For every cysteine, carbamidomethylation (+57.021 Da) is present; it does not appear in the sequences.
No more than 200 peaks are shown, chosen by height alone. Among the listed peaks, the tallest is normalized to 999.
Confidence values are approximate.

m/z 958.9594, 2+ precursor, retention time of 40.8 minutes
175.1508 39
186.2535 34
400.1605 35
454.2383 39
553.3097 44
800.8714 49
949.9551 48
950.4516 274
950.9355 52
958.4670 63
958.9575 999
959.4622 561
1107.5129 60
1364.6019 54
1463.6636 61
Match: KTSHVEQTIQCQESNK
How sure: 90%
Modified residues: only the fixed ones | Theoretical neutral mass: 1915.9058 Da | Residues the ladder does not order: K1-S3, E6-Q7, T8-K16
Peak assignments: 454.2383 b4, 553.3097 b5, 800.8714 y13++, 949.9551 parent-H2O++, 950.4516 parent-NH3++, 958.9575 parent++, 959.4622 parent++ iso1, 1107.5129 y9, 1364.6019 y11, 1463.6636 y12

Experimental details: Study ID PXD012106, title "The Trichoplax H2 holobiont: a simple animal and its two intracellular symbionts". The sample analysed here came from Trichoplax sp. H2. The sample: material: whole animals. Protease for the digest: trypsin. Acquisition: HCD on Q Exactive.